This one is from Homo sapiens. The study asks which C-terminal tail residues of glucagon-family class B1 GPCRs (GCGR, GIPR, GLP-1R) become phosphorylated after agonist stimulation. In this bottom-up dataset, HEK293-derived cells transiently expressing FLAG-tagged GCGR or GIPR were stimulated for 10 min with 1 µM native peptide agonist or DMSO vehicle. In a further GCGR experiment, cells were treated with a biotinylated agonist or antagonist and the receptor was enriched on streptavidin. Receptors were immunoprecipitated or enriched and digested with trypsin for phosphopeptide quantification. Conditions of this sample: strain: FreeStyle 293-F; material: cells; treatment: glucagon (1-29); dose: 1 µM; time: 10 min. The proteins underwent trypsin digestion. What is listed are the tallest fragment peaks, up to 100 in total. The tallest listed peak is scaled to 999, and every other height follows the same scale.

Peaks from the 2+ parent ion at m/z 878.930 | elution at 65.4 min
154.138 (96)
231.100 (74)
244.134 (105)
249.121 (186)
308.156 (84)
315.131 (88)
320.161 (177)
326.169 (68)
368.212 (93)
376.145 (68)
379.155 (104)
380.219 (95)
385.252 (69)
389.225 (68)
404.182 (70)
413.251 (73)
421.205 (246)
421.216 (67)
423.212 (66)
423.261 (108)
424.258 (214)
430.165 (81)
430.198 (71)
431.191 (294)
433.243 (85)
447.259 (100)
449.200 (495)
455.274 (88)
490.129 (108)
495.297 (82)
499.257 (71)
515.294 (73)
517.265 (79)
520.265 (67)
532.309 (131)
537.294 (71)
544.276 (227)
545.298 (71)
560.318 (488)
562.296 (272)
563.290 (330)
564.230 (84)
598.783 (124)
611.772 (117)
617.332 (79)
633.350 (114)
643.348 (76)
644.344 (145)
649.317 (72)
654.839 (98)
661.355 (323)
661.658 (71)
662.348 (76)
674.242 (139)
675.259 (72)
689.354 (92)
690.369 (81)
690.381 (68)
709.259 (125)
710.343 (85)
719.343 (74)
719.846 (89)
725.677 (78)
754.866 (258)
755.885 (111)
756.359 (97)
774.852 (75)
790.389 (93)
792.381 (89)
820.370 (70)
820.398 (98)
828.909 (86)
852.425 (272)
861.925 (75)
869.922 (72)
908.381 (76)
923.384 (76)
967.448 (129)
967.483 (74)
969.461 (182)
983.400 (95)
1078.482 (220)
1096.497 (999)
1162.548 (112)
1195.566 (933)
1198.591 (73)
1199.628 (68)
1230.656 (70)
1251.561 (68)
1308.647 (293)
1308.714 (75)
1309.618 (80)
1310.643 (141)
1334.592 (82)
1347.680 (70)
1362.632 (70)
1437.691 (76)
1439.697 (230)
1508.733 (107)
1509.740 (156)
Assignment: TFAELVEDYEHYIK
Confidence: 0.99
Modifications: none; Chemical formula: C82H117N17O26; Calculated mass: 1755.8356 Da; Share of listed intensity explained: 50%; Cleavages seen: 10 of 13; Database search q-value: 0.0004; From protein: Probable ATP-dependent RNA helicase DDX20 (DDX20, Q9UHI6); Position in protein: 590-603; Precursor neutral mass: 1755.845 Da
Peaks accounted for: {"b2": 249.12, "b3": 320.16, "a4": 421.21, "y3": 423.26, "b4-H2O": 431.19, "b4": 449.20, "b5-H2O": 544.28, "y4": 560.32, "b5": 562.30, "b6-H2O": 643.35, "b6": 661.36, "y5": 689.35, "y11-H2O²⁺": 710.34, "y11²⁺": 719.34, "y11²⁺ 13C": 719.85, "y12²⁺": 754.87, "b7": 790.39, "y6": 852.43, "precursor-H2O²⁺": 869.92, "y7": 967.45, "y8-H2O": 1078.48, "y8": 1096.50, "y9": 1195.57, "y10": 1308.65, "b11": 1334.59, "y11": 1437.69, "y12": 1508.73, "y12 13C": 1509.74}